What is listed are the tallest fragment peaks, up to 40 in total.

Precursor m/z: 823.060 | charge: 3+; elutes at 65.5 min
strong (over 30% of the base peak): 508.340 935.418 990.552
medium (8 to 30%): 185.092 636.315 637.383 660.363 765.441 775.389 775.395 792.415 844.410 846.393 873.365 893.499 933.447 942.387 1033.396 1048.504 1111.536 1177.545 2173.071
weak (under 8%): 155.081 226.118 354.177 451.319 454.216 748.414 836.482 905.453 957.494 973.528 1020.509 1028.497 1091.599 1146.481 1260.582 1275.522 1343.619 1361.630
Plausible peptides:
1. [TMTpro]-SAS[Phospho]QDC[Carbamidomethyl]IETTPGAQEGK[TMTpro] | 60%
2. [TMTpro]-S[Phospho]ASQDC[Carbamidomethyl]IETTPGAQEGK[TMTpro] | 35%
Positional isomers that this scan does not fully resolve.
Species: Rattus norvegicus | Observed mass: 2466.158 Da
Peak identities, assuming the first:
  451.319 y1
  508.340 y2
  637.383 y3
  765.441 y4
  836.482 y5
  893.499 y6
  990.552 y7
  1091.599 y8
  873.365 b5
  1033.396 b6
  1146.481 b7
  1275.522 b8
  748.414 y4-NH3
  973.528 y7-NH3
  660.363 b4-H3PO4
  775.389 b5-H3PO4
  935.418 b6-H3PO4
  1048.504 b7-H3PO4
  1177.545 b8-H3PO4
  155.081 internal-PG
  226.118 internal-PGA
  354.177 internal-PGAQ

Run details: Taxonomy: Rattus norvegicus. Conditions of this sample: material: hippocampus; time: young adult (8 weeks old at start); extract: phosphopeptide enrichment; tmt mix: ethanol gavage and water gavage rats; fraction: 3. The digestion used trypsin. The data come from Q Exactive HF.